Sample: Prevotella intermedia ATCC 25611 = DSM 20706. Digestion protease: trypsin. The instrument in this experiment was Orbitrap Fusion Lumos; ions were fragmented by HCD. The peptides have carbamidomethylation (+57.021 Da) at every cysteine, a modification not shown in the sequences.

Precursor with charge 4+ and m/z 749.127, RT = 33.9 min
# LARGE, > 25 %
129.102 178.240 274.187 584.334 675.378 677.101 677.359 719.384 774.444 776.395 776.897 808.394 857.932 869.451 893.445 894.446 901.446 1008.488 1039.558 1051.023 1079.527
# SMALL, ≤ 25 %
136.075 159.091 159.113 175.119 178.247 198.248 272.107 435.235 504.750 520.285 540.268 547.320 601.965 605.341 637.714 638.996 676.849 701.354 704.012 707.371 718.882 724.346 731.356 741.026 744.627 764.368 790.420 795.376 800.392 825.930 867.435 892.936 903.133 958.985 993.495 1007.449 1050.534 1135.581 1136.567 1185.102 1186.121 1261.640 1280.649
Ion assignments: 901.45 (y17 2+) | 675.38 (y7) | 1079.53 (b12) | 808.39 (y15 2+) | 894.45 (b9) | 774.44 (y8) | 1008.49 (b11) | 869.45 (y17-CH4SO 2+) | 857.93 (y16 2+) | 893.45 (y17-NH3 2+ 13C) | 776.90 (y15-CH4SO 2+ 13C) | 776.40 (y15-CH4SO 2+) | 1039.56 (y10) | 677.36 (y13 2+) | 584.33 (y11 2+) | 677.10 (y27 4+ 13C) | 547.32 (y5) | 1050.53 (y21 2+) | 724.35 (b7) | 676.85 (y27 4+) | 175.12 (y1) | 605.34 (int. PTHVAV) | 435.24 (int. PTHV) | 825.93 (y16-CH4SO 2+) | 1185.10 (y24 2+) | 272.11 (b3-H2O) | 892.94 (y17-NH3 2+) | 504.75 (b11 2+) | 1135.58 (y23 2+) | 744.63 (prec-H2O 4+) | 795.38 (b8) | 1261.64 (b14-H2O) | 520.29 (y10 2+) | 993.50 (y19 2+) | 540.27 (b12 2+) | 790.42 (y24 3+) | 639.00 (y18 3+)
Peptide call: ASMPTHVAVGGALSVDM(ox)ADKHQVGAALSTR
Conf.: 99%
Calculated monoisotopic mass: 2992.4859 Da | Share of listed intensity explained: 69% | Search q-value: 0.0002 | Precursor neutral mass: 2992.479 Da | Stretches of unproven order: A1-M3, P4-H6, D16-M17, A18-D19, H21-Q22, G24-A25, A26-T29